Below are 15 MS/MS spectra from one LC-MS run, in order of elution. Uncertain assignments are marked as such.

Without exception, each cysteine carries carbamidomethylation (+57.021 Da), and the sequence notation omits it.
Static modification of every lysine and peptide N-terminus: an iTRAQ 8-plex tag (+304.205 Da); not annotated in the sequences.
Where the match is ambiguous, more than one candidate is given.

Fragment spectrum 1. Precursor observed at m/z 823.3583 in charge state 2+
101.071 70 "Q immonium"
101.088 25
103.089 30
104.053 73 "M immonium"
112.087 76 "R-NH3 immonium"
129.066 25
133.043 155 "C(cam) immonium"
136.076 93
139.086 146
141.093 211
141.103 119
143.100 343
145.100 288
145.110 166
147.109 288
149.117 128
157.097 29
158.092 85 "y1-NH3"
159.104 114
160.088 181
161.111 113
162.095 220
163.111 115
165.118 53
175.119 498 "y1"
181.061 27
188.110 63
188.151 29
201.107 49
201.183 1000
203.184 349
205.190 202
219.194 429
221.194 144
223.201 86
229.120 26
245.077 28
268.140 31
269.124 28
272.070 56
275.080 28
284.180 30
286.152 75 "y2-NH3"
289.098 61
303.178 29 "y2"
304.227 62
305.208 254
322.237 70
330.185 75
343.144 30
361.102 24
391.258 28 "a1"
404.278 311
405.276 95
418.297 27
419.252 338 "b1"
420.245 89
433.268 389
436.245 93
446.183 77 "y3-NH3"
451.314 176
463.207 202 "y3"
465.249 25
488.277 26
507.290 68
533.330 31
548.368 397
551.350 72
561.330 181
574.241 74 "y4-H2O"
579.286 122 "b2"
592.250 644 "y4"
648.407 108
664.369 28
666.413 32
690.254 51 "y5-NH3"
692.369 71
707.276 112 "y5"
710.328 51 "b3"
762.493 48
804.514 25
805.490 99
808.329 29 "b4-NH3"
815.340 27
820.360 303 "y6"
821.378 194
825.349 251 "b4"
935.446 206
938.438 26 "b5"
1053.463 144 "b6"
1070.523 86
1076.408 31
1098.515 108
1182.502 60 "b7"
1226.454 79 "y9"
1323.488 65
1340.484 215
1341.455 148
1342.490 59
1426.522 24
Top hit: NCMDIDECQR with an M+1 precursor
Confidence: firm, 99%
Modifications: only the fixed ones
Matched intensity: 28%
From protein: Fibrillin-1 (FBN1, P35555)
Protein positions: 1110-1119

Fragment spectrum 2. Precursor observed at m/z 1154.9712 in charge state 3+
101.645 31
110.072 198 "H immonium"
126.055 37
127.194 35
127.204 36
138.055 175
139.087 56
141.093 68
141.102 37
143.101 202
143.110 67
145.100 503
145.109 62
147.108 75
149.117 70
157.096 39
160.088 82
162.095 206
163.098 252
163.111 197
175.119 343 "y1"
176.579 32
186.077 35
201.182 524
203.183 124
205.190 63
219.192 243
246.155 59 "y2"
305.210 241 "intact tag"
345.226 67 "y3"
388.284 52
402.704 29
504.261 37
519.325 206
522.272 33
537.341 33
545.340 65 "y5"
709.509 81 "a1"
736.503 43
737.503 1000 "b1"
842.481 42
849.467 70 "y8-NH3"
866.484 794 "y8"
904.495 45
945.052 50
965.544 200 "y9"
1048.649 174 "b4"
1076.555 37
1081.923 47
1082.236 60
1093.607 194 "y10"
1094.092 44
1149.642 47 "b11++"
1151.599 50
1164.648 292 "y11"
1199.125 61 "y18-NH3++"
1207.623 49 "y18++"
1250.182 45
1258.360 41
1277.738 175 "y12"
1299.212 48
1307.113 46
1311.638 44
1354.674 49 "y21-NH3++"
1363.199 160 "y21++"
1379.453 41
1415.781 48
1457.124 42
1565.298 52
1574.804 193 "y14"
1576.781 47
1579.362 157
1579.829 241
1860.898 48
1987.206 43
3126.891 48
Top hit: KPVDEYKDCHLAQVPSHTVVAR with an M+1 precursor
Confidence: firm, 99%
Modifications: only the fixed ones
Matched intensity: 47%
From protein: Serotransferrin (TF, P02787)
Protein positions: 252-273

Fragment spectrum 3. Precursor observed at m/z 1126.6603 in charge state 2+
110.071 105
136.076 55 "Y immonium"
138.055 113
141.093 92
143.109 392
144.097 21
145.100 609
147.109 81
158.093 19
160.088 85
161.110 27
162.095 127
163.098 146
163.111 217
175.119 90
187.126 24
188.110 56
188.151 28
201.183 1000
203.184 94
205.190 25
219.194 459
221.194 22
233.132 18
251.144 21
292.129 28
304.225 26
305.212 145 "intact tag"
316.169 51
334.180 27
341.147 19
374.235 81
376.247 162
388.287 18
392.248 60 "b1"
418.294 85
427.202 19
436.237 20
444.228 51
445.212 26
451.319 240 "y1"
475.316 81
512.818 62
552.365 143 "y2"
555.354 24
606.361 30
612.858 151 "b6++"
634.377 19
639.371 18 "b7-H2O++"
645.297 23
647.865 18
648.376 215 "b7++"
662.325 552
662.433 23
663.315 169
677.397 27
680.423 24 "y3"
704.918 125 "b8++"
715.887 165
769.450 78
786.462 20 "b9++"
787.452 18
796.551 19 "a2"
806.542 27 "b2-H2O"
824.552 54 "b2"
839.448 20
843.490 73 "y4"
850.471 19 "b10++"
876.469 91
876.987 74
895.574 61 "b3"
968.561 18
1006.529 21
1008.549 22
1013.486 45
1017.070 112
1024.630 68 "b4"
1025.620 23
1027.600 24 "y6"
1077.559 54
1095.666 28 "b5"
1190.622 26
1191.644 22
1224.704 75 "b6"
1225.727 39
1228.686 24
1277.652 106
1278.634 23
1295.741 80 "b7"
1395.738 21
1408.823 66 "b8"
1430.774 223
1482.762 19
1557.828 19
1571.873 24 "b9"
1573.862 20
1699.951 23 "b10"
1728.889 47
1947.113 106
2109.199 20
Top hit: SKAEAEALYQTK with an M+1 precursor
Confidence: firm, 99%
Modifications: only the fixed ones
Matched intensity: 21%

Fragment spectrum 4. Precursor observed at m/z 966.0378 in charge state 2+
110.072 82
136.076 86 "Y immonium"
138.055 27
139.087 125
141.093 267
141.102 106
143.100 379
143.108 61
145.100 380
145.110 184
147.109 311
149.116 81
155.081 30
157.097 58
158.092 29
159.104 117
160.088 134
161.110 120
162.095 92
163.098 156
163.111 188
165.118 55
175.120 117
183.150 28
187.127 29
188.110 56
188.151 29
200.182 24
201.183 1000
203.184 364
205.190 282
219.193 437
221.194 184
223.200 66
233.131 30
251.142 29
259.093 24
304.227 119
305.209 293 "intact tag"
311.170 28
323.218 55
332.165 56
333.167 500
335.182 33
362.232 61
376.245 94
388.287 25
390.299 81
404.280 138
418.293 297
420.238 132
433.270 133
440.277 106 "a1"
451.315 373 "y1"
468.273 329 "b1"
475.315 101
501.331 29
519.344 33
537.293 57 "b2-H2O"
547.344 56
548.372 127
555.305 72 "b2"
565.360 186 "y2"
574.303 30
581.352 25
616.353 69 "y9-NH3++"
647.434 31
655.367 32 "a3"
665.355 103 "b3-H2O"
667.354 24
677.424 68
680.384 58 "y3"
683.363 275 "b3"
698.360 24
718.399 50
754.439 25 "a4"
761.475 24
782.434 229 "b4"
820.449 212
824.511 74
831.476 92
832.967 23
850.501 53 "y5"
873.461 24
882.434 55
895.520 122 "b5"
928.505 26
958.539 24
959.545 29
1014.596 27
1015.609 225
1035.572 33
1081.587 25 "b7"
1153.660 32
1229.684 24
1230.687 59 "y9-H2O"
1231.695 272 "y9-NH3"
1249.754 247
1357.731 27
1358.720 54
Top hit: YSQVLAN(+0.98)GLDNK
Confidence: fair, 80%
Close rivals: YSQVLANGLDNK with an M+1 precursor (speculative, 5%)
From protein: Small ribosomal subunit protein uS13 (RPS18, P62269)
Protein positions: 95-106

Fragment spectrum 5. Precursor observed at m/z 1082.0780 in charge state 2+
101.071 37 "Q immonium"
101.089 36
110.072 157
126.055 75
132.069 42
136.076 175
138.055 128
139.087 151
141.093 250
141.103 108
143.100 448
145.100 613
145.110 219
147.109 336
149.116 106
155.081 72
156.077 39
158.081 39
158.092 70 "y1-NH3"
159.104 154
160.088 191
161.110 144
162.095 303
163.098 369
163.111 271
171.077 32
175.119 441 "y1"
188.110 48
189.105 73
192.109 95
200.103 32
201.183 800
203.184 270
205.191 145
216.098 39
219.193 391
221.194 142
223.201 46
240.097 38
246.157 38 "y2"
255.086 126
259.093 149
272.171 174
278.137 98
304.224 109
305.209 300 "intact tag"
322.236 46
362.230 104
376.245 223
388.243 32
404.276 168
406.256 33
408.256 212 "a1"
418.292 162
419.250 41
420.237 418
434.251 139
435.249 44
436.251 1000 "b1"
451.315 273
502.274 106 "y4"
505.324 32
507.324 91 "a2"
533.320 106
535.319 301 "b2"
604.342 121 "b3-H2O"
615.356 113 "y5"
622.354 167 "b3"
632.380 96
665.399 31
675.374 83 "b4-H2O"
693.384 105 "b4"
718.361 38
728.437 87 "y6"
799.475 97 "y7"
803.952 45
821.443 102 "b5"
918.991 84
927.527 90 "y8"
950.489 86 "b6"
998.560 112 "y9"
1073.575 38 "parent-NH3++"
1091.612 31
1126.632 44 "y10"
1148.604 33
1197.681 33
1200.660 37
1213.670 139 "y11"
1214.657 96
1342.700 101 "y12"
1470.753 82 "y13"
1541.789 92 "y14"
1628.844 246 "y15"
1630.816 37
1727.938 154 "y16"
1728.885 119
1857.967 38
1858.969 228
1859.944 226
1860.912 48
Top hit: MVSAQESQAQAILQQAR
Confidence: firm, 99%
Modifications: only the fixed ones
Error: -0.3 ppm
Matched intensity: 31%
From protein: Collagen alpha-1(V) chain (COL5A1, P20908)
Protein positions: 538-554

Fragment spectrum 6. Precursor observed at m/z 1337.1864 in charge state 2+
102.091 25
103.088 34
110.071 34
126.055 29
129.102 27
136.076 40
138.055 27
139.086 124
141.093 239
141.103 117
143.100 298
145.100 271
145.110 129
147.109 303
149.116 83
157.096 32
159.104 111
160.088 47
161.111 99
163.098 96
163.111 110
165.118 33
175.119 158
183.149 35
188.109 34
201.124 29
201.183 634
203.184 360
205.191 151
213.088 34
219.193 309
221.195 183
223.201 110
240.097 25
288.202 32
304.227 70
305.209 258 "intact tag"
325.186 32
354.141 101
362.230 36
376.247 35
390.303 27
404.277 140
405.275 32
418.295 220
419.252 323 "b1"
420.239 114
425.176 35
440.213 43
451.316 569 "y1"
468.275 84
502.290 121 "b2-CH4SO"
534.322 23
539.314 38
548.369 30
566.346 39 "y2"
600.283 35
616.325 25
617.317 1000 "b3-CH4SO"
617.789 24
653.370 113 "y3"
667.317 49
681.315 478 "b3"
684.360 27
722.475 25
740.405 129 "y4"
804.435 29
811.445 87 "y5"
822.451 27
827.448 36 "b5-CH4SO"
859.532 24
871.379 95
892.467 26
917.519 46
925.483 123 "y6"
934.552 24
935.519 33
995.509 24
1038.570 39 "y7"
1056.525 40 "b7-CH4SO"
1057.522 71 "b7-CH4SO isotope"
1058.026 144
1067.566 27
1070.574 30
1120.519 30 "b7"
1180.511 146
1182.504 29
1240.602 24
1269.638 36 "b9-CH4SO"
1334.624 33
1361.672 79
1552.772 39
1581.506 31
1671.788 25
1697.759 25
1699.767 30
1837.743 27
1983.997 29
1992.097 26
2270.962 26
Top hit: NM(+15.99)DPLNDNVTSLLNASSDK with an M+1 precursor
Confidence: firm, 98%
Modifications: oxidation on M2
Matched intensity: 34%
From protein: Myosin-11 (MYH11, P35749)
Protein positions: 595-613

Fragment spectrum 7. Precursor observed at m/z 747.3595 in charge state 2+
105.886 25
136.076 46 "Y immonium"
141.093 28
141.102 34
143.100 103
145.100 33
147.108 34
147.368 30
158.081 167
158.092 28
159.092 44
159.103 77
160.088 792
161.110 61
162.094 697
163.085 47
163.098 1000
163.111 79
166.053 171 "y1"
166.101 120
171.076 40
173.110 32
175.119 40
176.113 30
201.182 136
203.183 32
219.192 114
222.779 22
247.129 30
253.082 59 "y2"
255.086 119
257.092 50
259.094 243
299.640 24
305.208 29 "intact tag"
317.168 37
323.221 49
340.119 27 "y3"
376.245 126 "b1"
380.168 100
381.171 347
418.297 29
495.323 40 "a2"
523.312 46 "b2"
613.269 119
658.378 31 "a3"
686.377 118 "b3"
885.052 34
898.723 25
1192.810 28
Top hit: AFYPEEISSM(+15.99)
Confidence: tentative, 60%

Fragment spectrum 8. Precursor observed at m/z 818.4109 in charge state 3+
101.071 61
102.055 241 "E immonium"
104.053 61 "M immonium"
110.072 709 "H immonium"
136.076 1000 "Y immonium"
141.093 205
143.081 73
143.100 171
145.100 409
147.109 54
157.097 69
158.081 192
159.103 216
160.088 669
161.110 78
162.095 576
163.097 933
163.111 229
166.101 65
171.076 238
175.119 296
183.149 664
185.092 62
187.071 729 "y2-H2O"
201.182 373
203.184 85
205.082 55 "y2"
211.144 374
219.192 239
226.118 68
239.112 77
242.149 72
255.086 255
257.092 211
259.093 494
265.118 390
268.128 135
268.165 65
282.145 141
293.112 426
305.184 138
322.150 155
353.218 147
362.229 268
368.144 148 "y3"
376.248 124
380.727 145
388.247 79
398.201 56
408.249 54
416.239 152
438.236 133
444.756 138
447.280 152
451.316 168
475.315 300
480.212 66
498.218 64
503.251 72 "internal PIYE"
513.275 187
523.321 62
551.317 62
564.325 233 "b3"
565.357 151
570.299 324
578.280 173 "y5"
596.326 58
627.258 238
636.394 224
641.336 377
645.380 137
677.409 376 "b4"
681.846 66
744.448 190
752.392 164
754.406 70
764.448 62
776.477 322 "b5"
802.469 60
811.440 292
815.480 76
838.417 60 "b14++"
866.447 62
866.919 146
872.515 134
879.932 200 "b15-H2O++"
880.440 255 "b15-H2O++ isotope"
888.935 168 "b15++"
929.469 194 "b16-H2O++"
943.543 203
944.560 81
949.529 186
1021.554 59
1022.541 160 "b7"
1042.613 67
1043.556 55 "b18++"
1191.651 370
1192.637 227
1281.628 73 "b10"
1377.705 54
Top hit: TTGIVMDSGDGVTHTVPIYEG
Confidence: firm, 99%
Modifications: only the fixed ones
Error: +0.4 ppm
Matched intensity: 26%

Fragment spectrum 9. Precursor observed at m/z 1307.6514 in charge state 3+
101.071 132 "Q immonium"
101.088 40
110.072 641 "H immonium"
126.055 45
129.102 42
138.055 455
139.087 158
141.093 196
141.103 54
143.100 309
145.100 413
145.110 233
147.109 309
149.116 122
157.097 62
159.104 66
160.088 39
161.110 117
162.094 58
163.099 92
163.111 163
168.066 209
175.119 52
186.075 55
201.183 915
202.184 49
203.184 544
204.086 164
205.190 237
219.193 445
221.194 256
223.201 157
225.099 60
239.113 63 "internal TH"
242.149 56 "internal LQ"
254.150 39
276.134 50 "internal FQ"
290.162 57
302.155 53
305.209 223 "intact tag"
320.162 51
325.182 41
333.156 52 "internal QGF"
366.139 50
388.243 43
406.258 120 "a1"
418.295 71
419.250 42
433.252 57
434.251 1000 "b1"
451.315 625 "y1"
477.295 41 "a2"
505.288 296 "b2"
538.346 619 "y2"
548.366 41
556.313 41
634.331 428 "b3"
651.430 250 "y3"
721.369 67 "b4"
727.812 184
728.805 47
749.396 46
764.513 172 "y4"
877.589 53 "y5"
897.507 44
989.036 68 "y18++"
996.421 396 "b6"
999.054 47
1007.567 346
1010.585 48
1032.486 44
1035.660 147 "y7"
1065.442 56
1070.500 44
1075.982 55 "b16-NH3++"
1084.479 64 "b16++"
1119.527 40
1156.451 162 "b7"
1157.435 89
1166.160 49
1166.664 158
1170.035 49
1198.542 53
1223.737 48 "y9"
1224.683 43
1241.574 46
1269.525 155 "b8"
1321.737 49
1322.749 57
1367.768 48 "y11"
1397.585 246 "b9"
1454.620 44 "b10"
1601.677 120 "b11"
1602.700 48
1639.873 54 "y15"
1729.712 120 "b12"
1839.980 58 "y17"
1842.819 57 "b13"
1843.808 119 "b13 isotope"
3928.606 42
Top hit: EAESCDCLQGFQLTHSLGGGTGSGMGTLLISK with an M+1 precursor
Confidence: tentative, 50%
Close rivals: EAESCDCLQGFQLTHSLGGGTGSGMGTLLLSK with an M+1 precursor (tentative, 50%)

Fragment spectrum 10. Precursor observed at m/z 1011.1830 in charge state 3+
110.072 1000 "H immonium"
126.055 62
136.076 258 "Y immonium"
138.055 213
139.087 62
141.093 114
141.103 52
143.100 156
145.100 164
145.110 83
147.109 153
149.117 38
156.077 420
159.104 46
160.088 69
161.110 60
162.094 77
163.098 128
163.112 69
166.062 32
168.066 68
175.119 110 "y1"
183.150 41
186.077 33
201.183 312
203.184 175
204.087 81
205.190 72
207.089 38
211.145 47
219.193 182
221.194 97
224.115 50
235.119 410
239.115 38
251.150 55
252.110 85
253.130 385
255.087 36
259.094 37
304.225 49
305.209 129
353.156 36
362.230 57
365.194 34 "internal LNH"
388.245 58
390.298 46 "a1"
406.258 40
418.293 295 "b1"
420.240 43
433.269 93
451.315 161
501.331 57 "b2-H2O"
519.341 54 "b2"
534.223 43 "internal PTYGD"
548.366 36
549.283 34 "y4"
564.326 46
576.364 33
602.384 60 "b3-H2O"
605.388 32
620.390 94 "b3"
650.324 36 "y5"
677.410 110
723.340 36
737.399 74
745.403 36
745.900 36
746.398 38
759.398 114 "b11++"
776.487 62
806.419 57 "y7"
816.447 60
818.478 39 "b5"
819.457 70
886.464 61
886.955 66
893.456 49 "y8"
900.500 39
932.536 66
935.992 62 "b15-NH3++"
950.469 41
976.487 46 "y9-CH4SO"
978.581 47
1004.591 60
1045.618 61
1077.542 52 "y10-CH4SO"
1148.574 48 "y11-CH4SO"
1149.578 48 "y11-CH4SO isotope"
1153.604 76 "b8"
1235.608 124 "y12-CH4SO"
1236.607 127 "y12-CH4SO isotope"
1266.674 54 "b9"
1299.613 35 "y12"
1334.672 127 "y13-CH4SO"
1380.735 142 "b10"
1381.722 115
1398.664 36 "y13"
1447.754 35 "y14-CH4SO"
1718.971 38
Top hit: LTTPTYGDLNHLVSATM(+15.99)SGVTTCLR with an M+3 precursor
Confidence: firm, 98%
Modifications: oxidation on M17
Matched intensity: 35%

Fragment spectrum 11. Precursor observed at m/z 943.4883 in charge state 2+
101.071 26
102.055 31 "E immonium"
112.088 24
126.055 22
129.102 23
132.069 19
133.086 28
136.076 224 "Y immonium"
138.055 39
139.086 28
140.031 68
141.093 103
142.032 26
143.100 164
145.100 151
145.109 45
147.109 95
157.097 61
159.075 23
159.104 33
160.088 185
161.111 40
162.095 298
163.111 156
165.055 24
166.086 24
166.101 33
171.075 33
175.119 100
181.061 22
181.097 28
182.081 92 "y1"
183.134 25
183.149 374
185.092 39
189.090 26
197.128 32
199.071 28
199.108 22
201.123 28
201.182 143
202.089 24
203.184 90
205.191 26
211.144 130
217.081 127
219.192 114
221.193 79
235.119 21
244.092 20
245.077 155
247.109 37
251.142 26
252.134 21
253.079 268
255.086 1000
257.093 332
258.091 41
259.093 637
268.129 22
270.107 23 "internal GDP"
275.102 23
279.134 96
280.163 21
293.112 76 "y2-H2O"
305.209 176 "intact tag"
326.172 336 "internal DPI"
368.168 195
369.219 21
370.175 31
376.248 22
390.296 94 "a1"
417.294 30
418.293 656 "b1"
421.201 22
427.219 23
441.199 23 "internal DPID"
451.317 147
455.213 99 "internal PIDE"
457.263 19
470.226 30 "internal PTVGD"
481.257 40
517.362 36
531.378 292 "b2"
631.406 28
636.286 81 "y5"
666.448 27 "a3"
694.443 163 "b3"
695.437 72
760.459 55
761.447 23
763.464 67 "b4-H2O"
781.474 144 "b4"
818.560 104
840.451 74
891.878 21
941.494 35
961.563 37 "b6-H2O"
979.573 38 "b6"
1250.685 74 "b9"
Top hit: IIYSPTVGDPIDEY
Confidence: firm, 99%
Modifications: only the fixed ones
Error: -2.3 ppm
Matched intensity: 29%
From protein: Collagen alpha-1(XII) chain (COL12A1, Q99715)
Protein positions: 2057-2070

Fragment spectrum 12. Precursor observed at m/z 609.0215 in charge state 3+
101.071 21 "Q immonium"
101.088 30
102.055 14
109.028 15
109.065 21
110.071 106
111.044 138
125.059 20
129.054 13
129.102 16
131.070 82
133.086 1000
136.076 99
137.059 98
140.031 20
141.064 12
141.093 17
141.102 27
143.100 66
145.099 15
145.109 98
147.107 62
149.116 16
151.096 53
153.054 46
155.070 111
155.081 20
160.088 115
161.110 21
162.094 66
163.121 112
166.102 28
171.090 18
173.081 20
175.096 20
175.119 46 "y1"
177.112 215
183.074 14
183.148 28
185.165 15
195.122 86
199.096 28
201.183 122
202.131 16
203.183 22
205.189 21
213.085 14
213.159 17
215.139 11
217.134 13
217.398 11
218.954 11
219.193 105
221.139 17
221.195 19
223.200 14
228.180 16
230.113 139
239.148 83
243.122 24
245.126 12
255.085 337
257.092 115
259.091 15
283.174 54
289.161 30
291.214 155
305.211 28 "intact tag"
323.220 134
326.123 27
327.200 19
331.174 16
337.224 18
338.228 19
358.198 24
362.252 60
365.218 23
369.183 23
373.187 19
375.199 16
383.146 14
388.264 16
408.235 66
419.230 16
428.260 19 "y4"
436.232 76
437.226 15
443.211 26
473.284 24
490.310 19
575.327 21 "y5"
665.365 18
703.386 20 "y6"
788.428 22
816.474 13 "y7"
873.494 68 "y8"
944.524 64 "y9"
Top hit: SRSSRAGLQFPVGR with an M+3 precursor
Confidence: good, 85%
Modifications: only the fixed ones
Matched intensity: 6%

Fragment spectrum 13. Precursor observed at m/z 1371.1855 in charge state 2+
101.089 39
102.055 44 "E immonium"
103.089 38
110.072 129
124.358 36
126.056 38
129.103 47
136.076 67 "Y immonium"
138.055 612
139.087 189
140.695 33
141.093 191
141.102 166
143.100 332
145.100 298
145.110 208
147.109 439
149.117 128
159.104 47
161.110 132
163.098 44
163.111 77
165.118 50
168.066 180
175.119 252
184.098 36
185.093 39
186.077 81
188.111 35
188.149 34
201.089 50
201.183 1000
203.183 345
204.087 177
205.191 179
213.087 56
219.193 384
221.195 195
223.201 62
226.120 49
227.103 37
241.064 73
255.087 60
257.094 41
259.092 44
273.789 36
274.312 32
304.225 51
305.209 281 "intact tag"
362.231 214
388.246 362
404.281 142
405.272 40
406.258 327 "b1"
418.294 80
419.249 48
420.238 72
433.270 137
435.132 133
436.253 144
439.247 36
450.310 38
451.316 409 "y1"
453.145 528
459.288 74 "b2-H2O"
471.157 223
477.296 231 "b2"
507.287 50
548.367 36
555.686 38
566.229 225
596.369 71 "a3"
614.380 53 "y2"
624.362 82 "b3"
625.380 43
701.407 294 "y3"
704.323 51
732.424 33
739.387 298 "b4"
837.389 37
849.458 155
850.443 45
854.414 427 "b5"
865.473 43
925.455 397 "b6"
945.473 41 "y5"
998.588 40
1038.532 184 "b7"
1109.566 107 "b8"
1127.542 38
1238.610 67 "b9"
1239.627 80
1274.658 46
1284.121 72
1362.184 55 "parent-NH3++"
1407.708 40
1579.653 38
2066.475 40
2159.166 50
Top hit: TAFDDAIAELDTLN(+0.98)EDSYK with an M+1 precursor
Confidence: fair, 65%
Close rivals: TAFDDAIAELDTLNEDSYK with an M+2 precursor (speculative, 20%)
From protein: 14-3-3 protein gamma (YWHAG, P61981)
Protein positions: 199-217

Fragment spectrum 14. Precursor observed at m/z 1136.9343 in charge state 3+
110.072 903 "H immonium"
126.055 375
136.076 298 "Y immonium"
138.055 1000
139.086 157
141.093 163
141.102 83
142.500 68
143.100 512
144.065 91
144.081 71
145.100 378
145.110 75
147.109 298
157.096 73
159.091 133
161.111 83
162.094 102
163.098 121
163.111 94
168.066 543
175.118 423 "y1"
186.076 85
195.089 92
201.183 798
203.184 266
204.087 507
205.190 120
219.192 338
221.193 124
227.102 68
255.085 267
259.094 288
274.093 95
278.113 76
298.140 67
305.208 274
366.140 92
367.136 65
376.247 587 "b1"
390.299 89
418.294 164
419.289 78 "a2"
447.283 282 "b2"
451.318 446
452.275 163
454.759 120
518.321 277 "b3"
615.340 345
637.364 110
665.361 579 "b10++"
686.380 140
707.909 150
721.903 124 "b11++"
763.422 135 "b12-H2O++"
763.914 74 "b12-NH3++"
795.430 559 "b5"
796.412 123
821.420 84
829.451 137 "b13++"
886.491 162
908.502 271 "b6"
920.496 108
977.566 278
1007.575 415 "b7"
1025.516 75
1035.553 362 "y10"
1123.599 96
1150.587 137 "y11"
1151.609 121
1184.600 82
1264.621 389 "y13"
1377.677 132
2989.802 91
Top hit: AAAYNLVQHGITNLCVIGGDGSLTGANIFR with an M+2 precursor
Confidence: good, 90%
Modifications: only the fixed ones
Matched intensity: 35%
From protein: ATP-dependent 6-phosphofructokinase, liver type (PFKL, P17858)
Protein positions: 100-129

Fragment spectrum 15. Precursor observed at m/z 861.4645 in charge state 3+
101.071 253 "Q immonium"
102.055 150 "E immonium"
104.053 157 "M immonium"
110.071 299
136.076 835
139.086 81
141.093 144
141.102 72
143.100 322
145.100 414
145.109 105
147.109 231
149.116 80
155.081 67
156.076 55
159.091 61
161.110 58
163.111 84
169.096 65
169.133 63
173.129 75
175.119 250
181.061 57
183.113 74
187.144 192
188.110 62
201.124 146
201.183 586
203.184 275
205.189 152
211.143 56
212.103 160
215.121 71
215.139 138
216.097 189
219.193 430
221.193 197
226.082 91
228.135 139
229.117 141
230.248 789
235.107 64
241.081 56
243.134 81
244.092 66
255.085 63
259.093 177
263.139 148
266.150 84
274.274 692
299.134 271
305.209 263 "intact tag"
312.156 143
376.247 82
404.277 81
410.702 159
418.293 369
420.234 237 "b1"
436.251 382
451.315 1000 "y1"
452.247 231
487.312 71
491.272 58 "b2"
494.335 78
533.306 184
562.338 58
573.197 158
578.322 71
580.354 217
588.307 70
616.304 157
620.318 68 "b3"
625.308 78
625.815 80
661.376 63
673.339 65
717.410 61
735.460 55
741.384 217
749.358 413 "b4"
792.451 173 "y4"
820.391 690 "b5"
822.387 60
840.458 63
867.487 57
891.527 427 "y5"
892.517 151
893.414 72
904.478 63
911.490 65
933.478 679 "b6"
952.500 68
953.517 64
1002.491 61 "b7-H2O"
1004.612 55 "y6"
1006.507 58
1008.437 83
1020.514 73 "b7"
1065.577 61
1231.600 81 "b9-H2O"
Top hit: DAEEAISQTIDTIVD(-18.01)MIK
Confidence: good, 85%
Modifications: dehydration on D15
Error: -2.1 ppm
Matched intensity: 27%
From protein: Collagen alpha-1(VI) chain (COL6A1, P12109)
Protein positions: 223-240

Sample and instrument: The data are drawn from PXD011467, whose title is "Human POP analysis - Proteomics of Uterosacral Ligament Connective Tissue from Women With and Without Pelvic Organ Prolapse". The sample was sourced from Homo sapiens. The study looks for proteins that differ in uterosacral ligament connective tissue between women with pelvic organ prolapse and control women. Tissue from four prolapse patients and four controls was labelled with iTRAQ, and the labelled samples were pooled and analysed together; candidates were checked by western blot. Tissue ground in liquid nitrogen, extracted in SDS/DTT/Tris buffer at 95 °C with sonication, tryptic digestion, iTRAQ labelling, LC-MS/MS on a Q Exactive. Sample conditions: material: uterosacral ligament connective tissue. Peptides were produced with trypsin as the protease. Measured on Q Exactive.